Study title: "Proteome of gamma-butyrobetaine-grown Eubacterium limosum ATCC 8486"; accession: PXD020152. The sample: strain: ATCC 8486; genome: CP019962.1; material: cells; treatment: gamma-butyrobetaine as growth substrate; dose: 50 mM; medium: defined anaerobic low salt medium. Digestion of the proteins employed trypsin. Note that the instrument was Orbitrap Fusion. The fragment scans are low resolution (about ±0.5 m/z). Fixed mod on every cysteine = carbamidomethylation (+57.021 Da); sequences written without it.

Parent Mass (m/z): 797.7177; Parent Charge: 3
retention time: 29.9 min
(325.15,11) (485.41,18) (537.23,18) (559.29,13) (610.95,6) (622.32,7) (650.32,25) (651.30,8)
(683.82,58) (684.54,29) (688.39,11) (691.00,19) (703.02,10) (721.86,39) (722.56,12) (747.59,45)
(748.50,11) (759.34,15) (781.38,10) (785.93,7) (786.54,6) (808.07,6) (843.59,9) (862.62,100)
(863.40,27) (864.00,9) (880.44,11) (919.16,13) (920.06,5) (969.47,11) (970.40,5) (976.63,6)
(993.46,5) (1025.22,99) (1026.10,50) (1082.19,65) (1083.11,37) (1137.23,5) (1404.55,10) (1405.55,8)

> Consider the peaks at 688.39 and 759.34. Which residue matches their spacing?
The separation is 70.95, consistent with alanine (A) at residue mass 71.04.

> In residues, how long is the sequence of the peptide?
Length: 22 residues.

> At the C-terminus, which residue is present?
The residue is lysine (K).

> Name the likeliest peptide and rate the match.
EVNPDIMVICHGGPIAEPEDAK - confident, 99%

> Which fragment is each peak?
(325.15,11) [b3-H2O] (485.41,18) [y9++] (537.23,18) [b5-H2O] (559.29,13) [y5] (610.95,6) [y12++] (622.32,7) [n/a] (650.32,25) [b6-H2O] (651.30,8) [n/a]
(683.82,58) [b12++ or y19+++] (684.54,29) [n/a] (688.39,11) [y6] (691.00,19) [y13++] (703.02,10) [b13-H2O++] (721.86,39) [y20+++] (722.56,12) [n/a] (747.59,45) [y14++]
(748.50,11) [n/a] (759.34,15) [y7] (781.38,10) [b7-H2O] (785.93,7) [n/a] (786.54,6) [n/a] (808.07,6) [b15-H2O++] (843.59,9) [b16-H2O++] (862.62,100) [y16++]
(863.40,27) [n/a] (864.00,9) [n/a] (880.44,11) [b8-H2O] (919.16,13) [y17++] (920.06,5) [n/a] (969.47,11) [y9] (970.40,5) [y9 iso1] (976.63,6) [y18++]
(993.46,5) [b9-H2O] (1025.22,99) [y19++] (1026.10,50) [n/a] (1082.19,65) [y20++] (1083.11,37) [n/a] (1137.23,5) [n/a] (1404.55,10) [b13-H2O] (1405.55,8) [b13-H2O iso1]

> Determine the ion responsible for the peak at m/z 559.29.
What appears at m/z 559.29 is y5, namely the last 5 residues (PEDAK), charge 1+.

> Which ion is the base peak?
m/z 862.62, ion y16++, the last 16 residues (MVICHGGPIAEPEDAK), charge 2+.